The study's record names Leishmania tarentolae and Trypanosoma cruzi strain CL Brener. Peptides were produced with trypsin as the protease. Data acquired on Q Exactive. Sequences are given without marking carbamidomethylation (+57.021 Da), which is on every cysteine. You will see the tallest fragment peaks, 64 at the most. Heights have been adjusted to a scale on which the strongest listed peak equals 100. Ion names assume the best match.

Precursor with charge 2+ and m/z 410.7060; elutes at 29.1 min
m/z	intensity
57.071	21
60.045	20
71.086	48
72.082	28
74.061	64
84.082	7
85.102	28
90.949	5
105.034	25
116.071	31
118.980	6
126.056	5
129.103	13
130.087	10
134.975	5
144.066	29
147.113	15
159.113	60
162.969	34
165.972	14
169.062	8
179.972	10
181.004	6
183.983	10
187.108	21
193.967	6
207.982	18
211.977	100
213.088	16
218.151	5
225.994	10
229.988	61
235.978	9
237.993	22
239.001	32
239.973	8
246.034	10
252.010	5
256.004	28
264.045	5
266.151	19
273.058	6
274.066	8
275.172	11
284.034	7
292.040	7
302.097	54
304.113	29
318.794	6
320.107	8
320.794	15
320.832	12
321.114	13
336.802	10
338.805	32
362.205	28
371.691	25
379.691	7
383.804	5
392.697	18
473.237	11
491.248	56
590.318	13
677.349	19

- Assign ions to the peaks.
  immonium T (74.061), y5 (491.248), a1 (116.071), b1 (144.066), y4 (362.205), immonium V (72.082), immonium S (60.045), y7 (677.349), b2-H2O (213.088), y1 (147.113), y1-H2O (129.103), y6 (590.318), y5-H2O (473.237), y3 (275.172), y1-NH3 (130.087), immonium K-NH3 (84.082), y2 (218.151)

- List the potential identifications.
  (ac)-TSVESGAK
Posterior probability: 99%

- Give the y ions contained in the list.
  y1, y2, y3, y4, y5, y6 and y7.

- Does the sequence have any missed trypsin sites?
  No, none.

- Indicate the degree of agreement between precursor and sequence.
  Since the calculated m/z is 410.7060, the error works out to 0.0 ppm.

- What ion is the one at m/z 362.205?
  m/z 362.205 corresponds to y4, i.e. the last 4 residues (SGAK), charge 1+.